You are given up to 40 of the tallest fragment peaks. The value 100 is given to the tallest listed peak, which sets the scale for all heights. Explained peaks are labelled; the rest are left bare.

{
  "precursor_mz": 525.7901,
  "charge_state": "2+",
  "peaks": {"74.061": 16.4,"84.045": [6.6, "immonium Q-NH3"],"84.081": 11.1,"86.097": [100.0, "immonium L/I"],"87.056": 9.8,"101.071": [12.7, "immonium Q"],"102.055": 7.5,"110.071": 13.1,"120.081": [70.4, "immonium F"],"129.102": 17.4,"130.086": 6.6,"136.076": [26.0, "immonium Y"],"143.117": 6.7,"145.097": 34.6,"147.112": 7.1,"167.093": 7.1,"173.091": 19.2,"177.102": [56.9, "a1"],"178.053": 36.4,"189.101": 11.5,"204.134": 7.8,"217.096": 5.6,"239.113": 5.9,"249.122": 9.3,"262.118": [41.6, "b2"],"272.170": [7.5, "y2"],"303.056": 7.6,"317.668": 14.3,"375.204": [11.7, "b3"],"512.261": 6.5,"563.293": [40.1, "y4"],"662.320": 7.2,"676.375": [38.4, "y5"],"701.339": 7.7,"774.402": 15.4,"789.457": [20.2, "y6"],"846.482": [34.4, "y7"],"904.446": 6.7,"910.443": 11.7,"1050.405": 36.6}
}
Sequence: [Carbamidomethyl]-FGLIYQPR 0.85; else anything else 0.15
Chemical formula: C50H75N13O12; Calculated mass: 1049.5658 Da; Error: -0.2 ppm; Explained intensity: 57%; Cleavages seen: 5 of 7; Protein's organism: Flavobacterium johnsoniae; Measured neutral mass: 1049.566 Da; Order not fixed by the main ion series: Y5-Q6, P7-R8

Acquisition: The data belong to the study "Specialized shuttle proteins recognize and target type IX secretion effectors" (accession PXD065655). Organism(s): Flavobacterium johnsoniae. Recorded for this sample: strain: CJ1827 (streptomycin-resistant derivative of ATCC 17061); material: cell lysate; medium: Casitone Yeast Extract (CYE); extract: anti-GFP co-immunoprecipitation after DSSO cross-linking. Protein digestion was performed with trypsin. Measurements were performed with Q Exactive Plus as the instrument. Where isotope peaks gave a fragment's charge, it was converted to its singly charged m/z.